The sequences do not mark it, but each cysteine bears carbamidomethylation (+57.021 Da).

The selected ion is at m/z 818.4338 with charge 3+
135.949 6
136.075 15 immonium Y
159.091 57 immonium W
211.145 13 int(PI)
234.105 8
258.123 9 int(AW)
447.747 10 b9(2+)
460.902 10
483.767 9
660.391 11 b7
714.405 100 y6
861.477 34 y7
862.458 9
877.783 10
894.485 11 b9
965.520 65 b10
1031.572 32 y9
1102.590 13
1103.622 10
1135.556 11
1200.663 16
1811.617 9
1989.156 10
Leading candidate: GHAAPILYAAWAEAGLFPVEELK
Confidence in the match: 90%
Formula: C117H173N27O31; Precursor mass error: +0.2 ppm; Matched intensity: 74%; Bond coverage: 6 of 22; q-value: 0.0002

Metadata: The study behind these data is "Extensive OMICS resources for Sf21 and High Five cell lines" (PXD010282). The study covers Spodoptera frugiperda and Trichoplusia ni. Experimental condition: strain: High Five; material: cells; extract: tryptic peptides, high pH reversed-phase prefractionated; method: MaxQuant Andromeda peak list, HCD FTMS. The protease used was trypsin. Charge deconvolution was applied to those fragments whose charge was readable.